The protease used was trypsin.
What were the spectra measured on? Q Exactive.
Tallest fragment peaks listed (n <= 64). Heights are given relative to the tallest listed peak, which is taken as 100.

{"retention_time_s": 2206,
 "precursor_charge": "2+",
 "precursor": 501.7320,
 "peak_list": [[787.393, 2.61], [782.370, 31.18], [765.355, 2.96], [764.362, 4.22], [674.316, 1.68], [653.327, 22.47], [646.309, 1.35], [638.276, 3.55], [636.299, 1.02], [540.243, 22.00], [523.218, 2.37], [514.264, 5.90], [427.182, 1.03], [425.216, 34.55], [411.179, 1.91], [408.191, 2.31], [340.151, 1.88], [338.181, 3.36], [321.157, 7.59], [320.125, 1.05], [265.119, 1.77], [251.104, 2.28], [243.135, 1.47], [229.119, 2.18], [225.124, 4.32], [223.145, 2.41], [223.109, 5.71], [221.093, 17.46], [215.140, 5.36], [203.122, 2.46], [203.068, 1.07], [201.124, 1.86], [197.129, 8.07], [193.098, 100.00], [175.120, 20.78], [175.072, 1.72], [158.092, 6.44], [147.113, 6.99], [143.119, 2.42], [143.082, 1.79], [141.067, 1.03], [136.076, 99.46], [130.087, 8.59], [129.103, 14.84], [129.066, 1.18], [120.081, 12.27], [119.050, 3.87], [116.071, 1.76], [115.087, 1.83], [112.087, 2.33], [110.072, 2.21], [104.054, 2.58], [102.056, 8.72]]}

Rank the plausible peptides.
GYELDSYR
Certainty: confident

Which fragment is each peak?
imm. E 102.056; imm. R-NH3 112.087; imm. Y 136.076; y1-NH3 158.092; internal DS-CO 175.072; y1 175.120; a2 193.098; internal LD-CO 201.124; internal DS 203.068; internal EL-CO 215.140; b2 221.093; internal SY-CO 223.109; internal EL-H2O 225.124; internal LD 229.119; internal EL 243.135; internal SY 251.104; y2-NH3 321.157; y2 338.181; y3-NH3 408.191; y3 425.216; y4-NH3 523.218; y4 540.243; y5-NH3 636.299; y5 653.327; y6-H2O 764.362; y6 782.370

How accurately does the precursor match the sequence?
Calc. m/z 501.7300, error +4.0 ppm.

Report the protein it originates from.
Leucine-rich repeat domain-containing protein (TPHV1_40043, A0A0B7GZZ6, Treponema phagedenis), residues 202 to 209; number of other genes with the same peptide: 3.

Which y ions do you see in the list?
y1, y2, y3, y4, y5 and y6.

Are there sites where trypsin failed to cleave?
Zero.